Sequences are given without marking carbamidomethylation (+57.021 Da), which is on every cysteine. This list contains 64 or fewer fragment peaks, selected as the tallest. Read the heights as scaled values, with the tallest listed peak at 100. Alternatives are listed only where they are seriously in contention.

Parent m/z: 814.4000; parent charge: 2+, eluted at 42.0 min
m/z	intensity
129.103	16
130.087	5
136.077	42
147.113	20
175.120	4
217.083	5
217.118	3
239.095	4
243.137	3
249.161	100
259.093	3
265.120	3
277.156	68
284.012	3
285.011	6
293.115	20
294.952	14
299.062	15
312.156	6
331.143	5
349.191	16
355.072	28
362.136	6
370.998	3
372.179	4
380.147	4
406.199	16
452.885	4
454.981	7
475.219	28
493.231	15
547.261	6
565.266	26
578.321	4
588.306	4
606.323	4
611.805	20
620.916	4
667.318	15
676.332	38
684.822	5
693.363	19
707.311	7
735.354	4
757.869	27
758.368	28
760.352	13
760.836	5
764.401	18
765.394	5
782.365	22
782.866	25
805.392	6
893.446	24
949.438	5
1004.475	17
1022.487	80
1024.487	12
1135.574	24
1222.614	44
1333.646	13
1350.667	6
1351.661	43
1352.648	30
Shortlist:
  IYESIEEAKSEAMK, very strong
Chemical formula: C70H114N16O26S | Explained intensity: 78% | Cleavages seen: 12 of 13 | Organism: Homo sapiens | Neutral mass: 1626.785 Da
Peak labels: 129.103: y1-H2O | 130.087: y1-NH3 | 136.077: imm. Y | 147.113: y1 | 217.083: int ES | 243.137: int IE | 249.161: a2 | 259.093: int EE | 265.120: int YE-CO | 277.156: b2 | 293.115: int YE | 349.191: y3 | 362.136: int YES-H2O | 372.179: int IEE | 380.147: int YES | 406.199: b3 | 475.219: b4-H2O | 493.231: b4 | 547.261: y5-H2O | 565.266: y5 | 578.321: a5 | 588.306: b5-H2O | 606.323: b5 | 611.805: y11^2 | 667.318: b12-NH3^2 | 676.332: y12^2 | 693.363: y6 | 735.354: b6 | 757.869: y13^2 | 758.368: y13^2+i | 764.401: y7 | 805.392: prec-H2O^2 | 893.446: y8 | 1004.475: y9-H2O | 1022.487: y9 | 1135.574: y10 | 1222.614: y11 | 1333.646: y12-H2O | 1350.667: b12 | 1351.661: y12

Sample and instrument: Source organism: Homo sapiens. Digest: trypsin. How were the ions fragmented? By HCD.